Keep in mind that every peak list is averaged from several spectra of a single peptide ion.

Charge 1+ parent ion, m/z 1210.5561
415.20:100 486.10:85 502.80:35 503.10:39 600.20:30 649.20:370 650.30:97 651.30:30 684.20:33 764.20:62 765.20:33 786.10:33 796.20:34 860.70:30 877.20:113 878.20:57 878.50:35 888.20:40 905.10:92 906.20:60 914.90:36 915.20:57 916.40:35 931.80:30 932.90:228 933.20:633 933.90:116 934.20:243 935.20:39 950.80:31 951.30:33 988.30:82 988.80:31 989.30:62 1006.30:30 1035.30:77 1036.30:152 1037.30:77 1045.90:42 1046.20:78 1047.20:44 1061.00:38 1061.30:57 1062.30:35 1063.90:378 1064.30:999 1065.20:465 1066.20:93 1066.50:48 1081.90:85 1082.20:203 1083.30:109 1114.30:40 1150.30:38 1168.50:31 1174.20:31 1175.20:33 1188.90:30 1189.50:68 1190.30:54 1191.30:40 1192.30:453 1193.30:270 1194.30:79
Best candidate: FGELDYAHMK (confidence 99%)
Mods: none
Calculated monoisotopic mass: 1209.5488 Da
Backbone bonds with an ion: 6 of 9
Protein: Chaperone protein ClpB (clpB, P63284)
Location: 729-738
Ion assignments: y3 (415.20), y4 (486.10), y5 (649.20), y5 M+1 (650.30), y7 (877.20), y7 M+1 (878.20), b8 (933.20), y8-H2O (988.30), a9 (1036.30), b9 (1064.30), b9 M+1 (1065.20), precursor-H2O (1192.30)

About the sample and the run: The material is from Escherichia coli. Fragmentation used: CID. MS2 resolution: low (0.5 m/z tolerance).